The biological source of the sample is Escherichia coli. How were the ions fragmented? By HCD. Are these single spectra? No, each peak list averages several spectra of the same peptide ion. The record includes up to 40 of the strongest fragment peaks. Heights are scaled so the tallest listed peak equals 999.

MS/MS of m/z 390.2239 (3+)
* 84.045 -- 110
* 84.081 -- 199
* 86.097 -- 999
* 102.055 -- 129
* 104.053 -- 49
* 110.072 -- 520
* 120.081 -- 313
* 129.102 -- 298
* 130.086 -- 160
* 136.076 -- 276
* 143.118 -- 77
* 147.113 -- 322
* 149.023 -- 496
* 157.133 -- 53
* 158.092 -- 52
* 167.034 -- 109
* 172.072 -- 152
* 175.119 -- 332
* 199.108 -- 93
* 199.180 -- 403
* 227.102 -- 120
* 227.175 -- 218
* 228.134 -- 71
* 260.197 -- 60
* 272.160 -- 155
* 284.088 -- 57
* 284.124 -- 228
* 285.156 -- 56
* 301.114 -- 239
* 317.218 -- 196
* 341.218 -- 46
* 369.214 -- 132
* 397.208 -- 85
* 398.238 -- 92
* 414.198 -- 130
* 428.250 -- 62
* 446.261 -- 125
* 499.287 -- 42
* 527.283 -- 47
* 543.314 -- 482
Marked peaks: 147.113 is y1 | 260.197 is y2 | 317.218 is y3 | 446.261 is y4 | 543.314 is y5 | 272.160 is y5++ | 227.175 is b2 | 341.218 is b3 | 398.238 is b4 | 527.283 is b5 | 129.102 is y1-H2O | 130.086 is y1-NH3 | 428.250 is y4-H2O | 199.180 is a2 | 499.287 is a5 | 172.072 is int(NG) | 199.108 is int(PE-CO) | 227.102 is int(PE) | 228.134 is int(IN) | 284.124 is int(PEG) | 285.156 is int(ING) | 301.114 is int(NGE) | 397.208 is int(PEGL) | 414.198 is int(INGE) | 84.045 is immonium E-H2O | 84.081 is immonium K-NH3 | 86.097 is immonium L/I | 102.055 is immonium E
Ranked matches:
1. IINGEVPEGLK: secure, 99%
Modifications: none
Elemental formula: C52H89N13O17
Calculated mass: 1167.6499 Da
Bond coverage: 9 of 10